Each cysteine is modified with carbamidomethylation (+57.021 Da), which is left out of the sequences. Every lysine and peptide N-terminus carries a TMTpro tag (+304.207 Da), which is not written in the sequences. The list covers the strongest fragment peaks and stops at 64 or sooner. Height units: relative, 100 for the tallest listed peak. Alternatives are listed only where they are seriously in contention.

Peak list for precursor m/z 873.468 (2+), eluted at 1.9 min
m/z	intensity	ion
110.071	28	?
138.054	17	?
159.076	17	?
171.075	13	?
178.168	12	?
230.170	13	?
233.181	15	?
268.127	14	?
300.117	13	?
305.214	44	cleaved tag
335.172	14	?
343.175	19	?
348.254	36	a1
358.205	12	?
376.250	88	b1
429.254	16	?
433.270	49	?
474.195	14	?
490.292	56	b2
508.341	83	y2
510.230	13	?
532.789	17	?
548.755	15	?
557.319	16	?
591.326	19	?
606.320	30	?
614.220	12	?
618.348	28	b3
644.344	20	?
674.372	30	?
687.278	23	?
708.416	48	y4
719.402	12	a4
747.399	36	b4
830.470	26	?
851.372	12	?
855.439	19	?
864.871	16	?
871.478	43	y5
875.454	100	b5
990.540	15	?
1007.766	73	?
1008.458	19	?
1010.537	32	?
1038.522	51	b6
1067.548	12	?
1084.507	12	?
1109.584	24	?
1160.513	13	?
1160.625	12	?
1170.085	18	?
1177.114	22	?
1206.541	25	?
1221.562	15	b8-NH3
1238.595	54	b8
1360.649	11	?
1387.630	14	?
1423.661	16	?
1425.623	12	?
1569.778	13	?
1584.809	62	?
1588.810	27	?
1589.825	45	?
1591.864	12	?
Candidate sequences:
  ANQEQYAEGK [0.99]
PTMs: only the fixed ones
Formula: C63[13C]14H122N16[15N]4O25
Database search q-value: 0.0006
Species: Homo sapiens
Measured neutral mass: 1744.921 Da
Order not shown by the fragments: A7-E8, G9-K10

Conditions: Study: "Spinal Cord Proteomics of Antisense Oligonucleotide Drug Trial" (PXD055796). The sample was taken from Homo sapiens. Urea lysis, LysC/trypsin digestion, HLB desalting, TMT labelling with a pooled internal standard per batch, high-pH reversed-phase offline fractionation, nano C18 180-min gradient, data-dependent HCD MS/MS on Orbitrap Astral. Experimental condition: run type: fraction series; material: spinal cord tissue; extract: high-pH reversed-phase peptide fraction; fraction: 55. Proteins were proteolysed with trypsin. The instrument in this experiment was Orbitrap Astral; ions were fragmented by HCD.